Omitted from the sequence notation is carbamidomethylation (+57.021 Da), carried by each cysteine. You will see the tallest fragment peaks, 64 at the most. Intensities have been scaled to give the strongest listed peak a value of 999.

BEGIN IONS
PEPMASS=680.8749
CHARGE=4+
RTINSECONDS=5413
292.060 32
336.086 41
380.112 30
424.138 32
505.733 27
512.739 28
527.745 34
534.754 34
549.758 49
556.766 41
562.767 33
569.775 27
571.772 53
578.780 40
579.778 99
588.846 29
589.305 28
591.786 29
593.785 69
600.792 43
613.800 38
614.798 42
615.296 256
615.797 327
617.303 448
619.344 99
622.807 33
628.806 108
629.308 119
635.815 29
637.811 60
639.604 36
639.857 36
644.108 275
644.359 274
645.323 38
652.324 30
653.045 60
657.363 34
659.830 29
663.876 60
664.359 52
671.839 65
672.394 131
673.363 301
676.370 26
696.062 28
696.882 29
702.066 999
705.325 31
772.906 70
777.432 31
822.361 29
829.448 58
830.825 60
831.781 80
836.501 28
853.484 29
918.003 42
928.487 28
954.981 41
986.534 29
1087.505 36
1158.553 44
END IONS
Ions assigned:
y10^2	588.85
y12^2 +SE	696.88
y15^2 +LSL	853.48
y16^2 +E	918.00
y18^3 +LR	702.07
y20^3 +PE	777.43
y21^3 +Y	831.78
b5	617.30
b13^2	772.91
b14^2 +I	829.45
b17^2 +VSQ	986.53
y11-H2O^2	644.36
a5	589.31
parent-H2O^4	676.37
Possible identities:
1. ARYPELRELSLSEIVSQIGTRRF: strong, 90%
Calculated mass: 2719.4769 Da
Precursor error: -2.4 ppm
Matched intensity: 40%
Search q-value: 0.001
Protein match: superoxide dismutase (MSD3, A8J3M8)
Order taken from the database: A1-R2, P4-E5, L6-R7, L9-L11, S12-E13, V15-Q17, I18-F23

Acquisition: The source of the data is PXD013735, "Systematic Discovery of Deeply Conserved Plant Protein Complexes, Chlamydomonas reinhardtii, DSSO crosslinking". The sample was prepared from Chlamydomonas reinhardtii. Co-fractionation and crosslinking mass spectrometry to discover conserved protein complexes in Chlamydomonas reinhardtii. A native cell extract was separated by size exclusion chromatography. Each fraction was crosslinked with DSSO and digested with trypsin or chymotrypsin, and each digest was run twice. Sample conditions: run type: fraction series; strain: UTEX 90; material: whole-cell native extract; treatment: DSSO crosslinking (0.5 mM, 1 hour); extract: size exclusion chromatography fraction of native extract; fraction: SEC fraction 19. The digestion used chymotrypsin. Mass spectrometer: Orbitrap Fusion Lumos. Fragmentation method: CID.